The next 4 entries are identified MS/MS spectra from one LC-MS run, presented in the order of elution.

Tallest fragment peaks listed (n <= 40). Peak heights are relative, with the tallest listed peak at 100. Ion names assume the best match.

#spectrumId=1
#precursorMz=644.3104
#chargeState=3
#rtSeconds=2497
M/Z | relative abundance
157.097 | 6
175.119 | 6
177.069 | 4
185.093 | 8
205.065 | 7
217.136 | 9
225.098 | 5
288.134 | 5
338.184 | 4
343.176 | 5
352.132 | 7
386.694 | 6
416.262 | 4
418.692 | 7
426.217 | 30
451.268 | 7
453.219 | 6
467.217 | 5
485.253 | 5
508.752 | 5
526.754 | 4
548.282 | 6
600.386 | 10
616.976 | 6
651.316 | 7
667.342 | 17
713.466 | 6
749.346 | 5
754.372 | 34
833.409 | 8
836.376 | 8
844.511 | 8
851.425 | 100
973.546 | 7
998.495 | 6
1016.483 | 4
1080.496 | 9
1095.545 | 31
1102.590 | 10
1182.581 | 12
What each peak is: 175.12: y1, 338.18: y2, 451.27: y3, 667.34: y5, 754.37: y6, 851.43: y7, 426.22: y7^2, 998.50: y8, 1095.55: y9, 548.28: y9^2, 1182.58: y10, 205.07: b2, 352.13: b3, 749.35: b6, 836.38: b7, 418.69: b7^2, 467.22: b8^2, 1080.50: b9, 833.41: y7-H2O, 651.32: y11-H2O^2, 288.13: b3-CH4SO, 177.07: a2, 157.10: internal SP-CO, 185.09: internal SP, 225.10: internal HS, 485.25: internal FLHS
Putative peptide: M[Oxidation]GFFLHSPFPSSEIYR
Certainty: high, 99%
Alternative assignments: -
Mods: oxidation on M1; Monoisotopic mass: 1929.9084 Da; Bond coverage: 11 of 15; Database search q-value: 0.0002; Residues the ladder does not order: M1-G2, F4-H6, S12-E13

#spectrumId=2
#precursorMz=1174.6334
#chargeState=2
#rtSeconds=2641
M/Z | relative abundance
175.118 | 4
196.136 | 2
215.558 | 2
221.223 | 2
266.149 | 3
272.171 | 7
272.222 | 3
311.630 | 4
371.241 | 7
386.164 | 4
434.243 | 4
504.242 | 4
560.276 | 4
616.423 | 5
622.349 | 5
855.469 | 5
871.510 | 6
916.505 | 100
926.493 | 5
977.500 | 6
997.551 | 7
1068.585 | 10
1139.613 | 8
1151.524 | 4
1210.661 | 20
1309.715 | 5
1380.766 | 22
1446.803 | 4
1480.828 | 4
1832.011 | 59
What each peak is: 175.12: y1, 272.17: y2, 371.24: y3, 855.47: y8, 926.49: y9, 997.55: y10, 1068.59: y11, 1139.61: y12, 1210.66: y13, 1309.72: y14, 1380.77: y15, 1832.01: y20, 916.51: y20^2, 266.15: internal PPA
Putative peptide: IAGSSTPPASVAVAAAAAAQGLDVPR
Certainty: fairly high, 90%
Alternative assignments: -
Mods: none; Monoisotopic mass: 2347.2496 Da; Bond coverage: 12 of 25; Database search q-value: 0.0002; Residues the ladder does not order: I1-T6, P7-V11, A19-D23

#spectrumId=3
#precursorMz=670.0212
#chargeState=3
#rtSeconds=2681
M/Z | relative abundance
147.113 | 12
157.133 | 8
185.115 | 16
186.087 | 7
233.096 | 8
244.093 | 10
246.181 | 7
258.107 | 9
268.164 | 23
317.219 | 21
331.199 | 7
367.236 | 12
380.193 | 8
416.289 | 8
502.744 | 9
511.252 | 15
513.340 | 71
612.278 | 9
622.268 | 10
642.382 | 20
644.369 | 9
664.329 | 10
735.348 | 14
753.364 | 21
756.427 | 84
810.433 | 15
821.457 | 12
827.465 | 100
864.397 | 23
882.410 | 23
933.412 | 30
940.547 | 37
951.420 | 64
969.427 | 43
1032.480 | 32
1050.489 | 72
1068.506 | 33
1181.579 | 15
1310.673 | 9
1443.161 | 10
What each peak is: 147.11: y1, 246.18: y2, 317.22: y3, 416.29: y4, 513.34: y5, 642.38: y6, 756.43: y7, 827.47: y8, 940.55: y9, 753.36: b6, 882.41: b7, 969.43: b8, 1068.51: b9, 1181.58: b10, 810.43: y8-NH3, 622.27: b5-H2O, 735.35: b6-H2O, 864.40: b7-H2O, 951.42: b8-H2O, 1050.49: b9-H2O, 233.10: a2, 186.09: internal AN, 244.09: internal NE, 268.16: internal PVA, 367.24: internal PVAV, 380.19: internal LEH
Putative peptide: EMLEHLESVLANEPVAVK
Certainty: high, 99%
Alternative assignments: -
Mods: none; Monoisotopic mass: 2007.0347 Da; Bond coverage: 12 of 17; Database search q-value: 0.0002; Residues the ladder does not order: E1-L6

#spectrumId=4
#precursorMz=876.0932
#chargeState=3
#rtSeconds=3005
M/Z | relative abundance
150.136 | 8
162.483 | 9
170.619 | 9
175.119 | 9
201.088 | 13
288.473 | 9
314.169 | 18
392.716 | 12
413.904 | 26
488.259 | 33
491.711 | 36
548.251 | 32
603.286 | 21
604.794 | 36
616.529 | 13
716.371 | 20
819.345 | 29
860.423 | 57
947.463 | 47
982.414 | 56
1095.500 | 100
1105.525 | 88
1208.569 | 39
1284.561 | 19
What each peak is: 175.12: y1, 488.26: y4, 603.29: y5, 716.37: y6, 860.42: y8, 947.46: y9, 1105.53: y11, 819.35: b7, 982.41: b8, 491.71: b8^2, 1095.50: b9, 548.25: b9^2, 1208.57: b10, 604.79: b10^2, 201.09: internal AE, 314.17: internal LAE
Putative peptide: [Gln->pyro-Glu]-QPDHVMQYLLAELGTSGSLDGQQR
Certainty: fairly high, 90%
Alternative assignments: -
Mods: cyclisation to pyroglutamate on the N-terminus; Monoisotopic mass: 2625.2493 Da; Bond coverage: 11 of 23; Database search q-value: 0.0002; Residues the ladder does not order: Q1-Q7, A11-L13, G14-T15, G17-S18, G21-Q23

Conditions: Species: Arabidopsis thaliana. Proteins were proteolysed with trypsin.